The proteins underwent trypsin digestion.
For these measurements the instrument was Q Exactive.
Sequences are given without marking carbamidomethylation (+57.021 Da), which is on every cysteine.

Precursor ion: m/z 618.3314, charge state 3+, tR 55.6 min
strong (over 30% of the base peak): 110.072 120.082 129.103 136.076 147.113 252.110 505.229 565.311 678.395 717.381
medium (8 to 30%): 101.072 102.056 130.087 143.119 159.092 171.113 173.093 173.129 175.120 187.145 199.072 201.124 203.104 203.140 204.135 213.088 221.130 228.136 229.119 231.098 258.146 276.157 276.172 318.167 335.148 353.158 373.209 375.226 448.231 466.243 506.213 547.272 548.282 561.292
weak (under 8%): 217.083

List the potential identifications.
NHTLVLLDTEGLGDVEK (0.99)

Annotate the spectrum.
{"102.056": "immonium E", "110.072": "immonium H", "129.103": "y1-H2O+", "130.087": "y1-NH3+", "143.119": "int GL-CO", "147.113": "y1+", "171.113": "int GL", "199.072": "int DT-H2O", "201.124": "int LD-CO", "203.104": "int TE-CO", "213.088": "int TE-H2O", "217.083": "int DT", "228.136": "int GLG", "229.119": "int LD", "231.098": "int TE", "252.110": "b2+", "258.146": "y2-H2O+", "276.157": "y2+", "335.148": "b3-H2O+", "353.158": "b3+", "375.226": "y3+", "448.231": "b4-H2O+", "466.243": "b4+", "547.272": "y5+", "548.282": "b5-NH3+", "565.311": "b5+", "678.395": "b6+", "717.381": "y7+"}